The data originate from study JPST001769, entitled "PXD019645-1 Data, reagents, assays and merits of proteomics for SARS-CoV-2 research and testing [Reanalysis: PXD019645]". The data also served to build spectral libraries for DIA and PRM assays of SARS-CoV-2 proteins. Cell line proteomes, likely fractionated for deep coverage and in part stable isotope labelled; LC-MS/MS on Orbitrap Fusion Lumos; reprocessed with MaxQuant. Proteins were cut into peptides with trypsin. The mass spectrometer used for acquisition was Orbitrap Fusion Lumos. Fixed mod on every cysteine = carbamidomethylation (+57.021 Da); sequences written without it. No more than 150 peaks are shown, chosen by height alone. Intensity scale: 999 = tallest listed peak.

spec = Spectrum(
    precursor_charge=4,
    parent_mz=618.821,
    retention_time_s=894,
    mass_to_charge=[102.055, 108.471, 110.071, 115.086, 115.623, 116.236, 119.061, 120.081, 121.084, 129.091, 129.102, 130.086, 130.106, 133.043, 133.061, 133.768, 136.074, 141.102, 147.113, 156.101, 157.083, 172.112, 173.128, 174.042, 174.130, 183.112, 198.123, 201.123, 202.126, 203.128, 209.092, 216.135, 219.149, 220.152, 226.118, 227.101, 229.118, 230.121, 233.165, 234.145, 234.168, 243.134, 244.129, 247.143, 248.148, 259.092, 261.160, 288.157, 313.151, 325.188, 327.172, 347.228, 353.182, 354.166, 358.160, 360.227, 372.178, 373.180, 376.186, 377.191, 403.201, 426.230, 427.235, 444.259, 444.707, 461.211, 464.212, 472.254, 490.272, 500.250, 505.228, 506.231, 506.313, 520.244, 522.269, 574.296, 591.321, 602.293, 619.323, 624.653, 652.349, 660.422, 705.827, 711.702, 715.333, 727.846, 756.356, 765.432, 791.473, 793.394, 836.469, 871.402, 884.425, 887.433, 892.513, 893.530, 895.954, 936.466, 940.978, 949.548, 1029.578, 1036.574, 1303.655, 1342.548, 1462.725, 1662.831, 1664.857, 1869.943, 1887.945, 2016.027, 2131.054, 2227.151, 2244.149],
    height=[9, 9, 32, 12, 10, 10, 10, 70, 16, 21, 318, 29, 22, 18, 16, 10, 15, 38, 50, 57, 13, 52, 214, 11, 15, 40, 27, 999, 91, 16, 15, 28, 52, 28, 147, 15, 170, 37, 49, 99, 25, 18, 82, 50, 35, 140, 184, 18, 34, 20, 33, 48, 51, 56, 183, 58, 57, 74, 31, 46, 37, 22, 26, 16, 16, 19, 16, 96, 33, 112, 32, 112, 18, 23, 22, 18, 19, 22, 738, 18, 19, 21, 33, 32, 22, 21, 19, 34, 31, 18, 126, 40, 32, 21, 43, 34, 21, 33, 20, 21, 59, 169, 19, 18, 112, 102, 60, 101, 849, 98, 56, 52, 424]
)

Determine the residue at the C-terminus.
Lysine [K].

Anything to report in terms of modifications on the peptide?
No, none.

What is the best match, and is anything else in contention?
DILDKPQSICCLHTMLSLLSK
Confidence in the match: firm, 99%
Next best: none in contention

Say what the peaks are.
147.113 = y1, 234.145 = y2, 347.228 = y3, 660.422 = y6, 791.473 = y7, 892.513 = y8, 1029.578 = y9, 1462.725 = y12, 1662.831 = y14, 895.954 = y15²⁺, 1887.945 = y16, 2016.027 = y17, 2131.054 = y18, 2244.149 = y19, 229.118 = b2, 129.102 = y1-H2O, 130.086 = y1-NH3, 216.135 = y2-H2O, 887.433 = y15-NH3²⁺, 1869.943 = y16-H2O, 2227.151 = y19-NH3, 793.394 = b7-NH3, 201.123 = a2, 198.123 = int. PQ-CO, 226.118 = int. PQ, 244.129 = int. DK, 313.151 = int. PQS, 110.071 = immonium H, 133.043 = immonium C(cam), 130.106 = y1-H2O 13C, 202.126 = a2 13C, 203.128 = a2 13C2, 230.121 = b2 13C

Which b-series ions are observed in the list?
b2.

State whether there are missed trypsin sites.
The peptide contains none.